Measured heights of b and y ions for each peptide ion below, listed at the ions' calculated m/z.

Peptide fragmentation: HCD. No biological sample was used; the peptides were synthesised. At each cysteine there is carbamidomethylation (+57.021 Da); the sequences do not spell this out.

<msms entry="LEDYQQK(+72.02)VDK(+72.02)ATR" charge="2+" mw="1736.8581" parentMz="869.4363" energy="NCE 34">
<m_z>175.119 243.134 276.167 347.204 358.161 547.320 662.347 761.415 961.531 1089.590 1217.648 1380.712 1495.739</m_z>
<relInt>0.29 0.30 0.19 0.27 0.67 0.59 0.74 0.81 0.90 1.00 0.44 0.18 0.30</relInt>
<ion>"y1" "b2" "y2" "y3" "b3" "y4" "y5" "y6" "y7" "y8" "y9" "y10" "y11"</ion>
</msms>

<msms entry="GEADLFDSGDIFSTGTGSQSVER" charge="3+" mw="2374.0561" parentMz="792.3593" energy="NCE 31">
<m_z>175.119 187.071 258.108 304.162 353.180 373.135 403.230 486.219 490.262 618.321 628.299 633.288 705.353 748.315 762.374 835.347 863.422 892.368 920.443 945.429 1007.395 1021.491 1108.523 1120.479 1255.591 1267.548 1354.580 1368.675</m_z>
<relInt>0.41 1.00 0.43 0.26 0.05 0.56 0.17 0.59 0.41 0.33 0.03 0.26 0.46 0.15 0.95 0.03 0.46 0.05 0.78 0.01 0.19 0.35 0.48 0.14 0.17 0.03 0.01 0.04</relInt>
<ion>"y1" "b2" "b3" "y2" "y6^2" "b4" "y3" "b5" "y4" "y5" "y12^2" "b6" "y6" "b7" "y7" "b8" "y8" "b9" "y9" "y18^2" "b10" "y10" "y11" "b11" "y12" "b12" "b13" "y13"</ion>
</msms>

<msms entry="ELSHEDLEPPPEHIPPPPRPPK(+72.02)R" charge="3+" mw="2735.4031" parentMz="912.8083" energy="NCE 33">
<m_z>175.119 243.134 330.166 460.277 467.225 508.804 557.330 569.341 596.267 613.872 682.401 687.315 711.294 755.844 795.449 812.386 824.378 843.976 892.502 953.421 957.023 1013.565 1016.600 1050.474 1071.079 1113.653 1135.600 1226.737 1247.646 1373.622 1623.765</m_z>
<relInt>0.13 0.07 0.03 0.04 0.04 0.06 0.51 0.04 0.07 0.03 0.05 0.01 0.12 0.04 0.06 0.03 0.07 0.09 1.00 0.23 0.07 0.10 0.02 0.03 0.14 0.22 0.13 0.02 0.01 0.02 0.03</relInt>
<ion>"y1" "b2" "b3" "y7^2" "b4" "y8^2" "y9^2" "y4" "b5" "y10^2" "y11^2" "b12^2" "b6" "b13^2" "y13^2" "b14^2" "b7" "y14^2" "y15^2" "b8" "y16^2" "y17^2" "y8" "b9" "y18^2" "y9" "y19^2" "y10" "y21^2" "b12" "b14"</ion>
</msms>

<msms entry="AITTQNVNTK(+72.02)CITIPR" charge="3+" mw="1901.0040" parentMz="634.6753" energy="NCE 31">
<m_z>175.119 185.128 272.172 286.176 385.256 486.303 515.282 530.795 599.388 629.325 694.372 708.861 728.394 808.925 815.927 842.437 943.484 959.534 1060.582 1174.625</m_z>
<relInt>0.73 0.41 1.00 0.22 0.21 0.81 0.01 0.06 0.58 0.27 0.07 0.02 0.18 0.11 0.01 0.02 0.17 0.03 0.04 0.03</relInt>
<ion>"y1" "b2" "y2" "b3" "y3" "y4" "b5" "y8^2" "y5" "b6" "y11^2" "b12^2" "b7" "y13^2" "b14^2" "b8" "b9" "y7" "y8" "y9"</ion>
</msms>

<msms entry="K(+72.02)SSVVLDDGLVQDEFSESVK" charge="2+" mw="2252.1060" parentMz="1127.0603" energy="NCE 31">
<m_z>147.113 246.181 288.155 333.213 375.187 462.256 474.256 549.288 573.324 640.822 669.333 686.408 696.356 801.435 825.399 890.436 896.436 940.426 973.484 1054.007 1068.484 1086.568 1167.553 1280.637 1337.658 1452.685 1567.712 1680.796 1779.865 1965.965</m_z>
<relInt>0.51 0.02 0.60 0.40 1.00 0.11 0.65 0.46 0.17 0.06 0.13 0.15 0.34 0.03 0.30 0.07 0.18 0.27 0.14 0.11 0.52 0.02 0.54 0.16 0.30 0.05 0.46 0.61 0.10 0.02</relInt>
<ion>"y1" "y2" "b2" "y3" "b3" "y4" "b4" "y5" "b5" "y11^2" "y12^2" "b6" "y6" "b7" "y7" "y16^2" "b16^2" "y8" "b9" "b19^2" "y9" "b10" "y10" "y11" "y12" "y13" "y14" "y15" "y16" "y18"</ion>
</msms>

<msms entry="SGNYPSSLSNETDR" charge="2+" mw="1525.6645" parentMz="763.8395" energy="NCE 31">
<m_z>145.061 175.119 259.104 290.146 391.194 422.167 519.220 520.236 553.260 606.252 634.279 634.791 720.323 721.311 834.395 921.427 1008.459 1105.512 1268.575</m_z>
<relInt>0.13 0.25 0.76 0.03 0.05 0.16 0.03 0.03 0.19 0.01 0.09 0.07 0.02 0.36 0.09 0.13 0.18 1.00 0.03</relInt>
<ion>"b2" "y1" "b3" "y2" "y3" "b4" "b5" "y4" "y10^2" "b6" "y5" "y11^2" "y13^2" "y6" "y7" "y8" "y9" "y10" "y11"</ion>
</msms>

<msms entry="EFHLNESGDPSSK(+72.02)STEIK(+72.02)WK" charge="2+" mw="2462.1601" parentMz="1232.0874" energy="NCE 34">
<m_z>147.113 333.192 414.177 527.261 533.308 646.392 770.347 876.483 963.515 1029.427 1434.747</m_z>
<relInt>0.19 0.35 1.00 0.18 0.39 0.14 0.09 0.10 0.12 0.21 0.24</relInt>
<ion>"y1" "y2" "b3" "b4" "y3" "y4" "b6" "y6" "y7" "b9" "y11"</ion>
</msms>

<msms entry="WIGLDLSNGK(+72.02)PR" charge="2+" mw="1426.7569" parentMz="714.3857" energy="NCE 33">
<m_z>175.119 272.172 300.171 357.192 470.276 472.288 529.309 585.303 1071.579 1253.652</m_z>
<relInt>0.05 1.00 0.16 0.18 0.01 0.02 0.61 0.03 0.02 0.01</relInt>
<ion>"y1" "y2" "b2" "b3" "b4" "y3" "y4" "b5" "y9" "b11"</ion>
</msms>

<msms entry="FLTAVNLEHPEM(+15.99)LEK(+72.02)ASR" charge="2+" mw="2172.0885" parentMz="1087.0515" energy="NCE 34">
<m_z>175.119 261.160 362.207 433.245 532.313 533.304 1025.542 1148.562 1285.620 1414.663</m_z>
<relInt>0.97 0.39 0.50 0.25 0.22 0.37 0.34 1.00 0.30 0.34</relInt>
<ion>"y1" "b2" "b3" "b4" "b5" "y4" "b9" "y9" "y10" "y11"</ion>
</msms>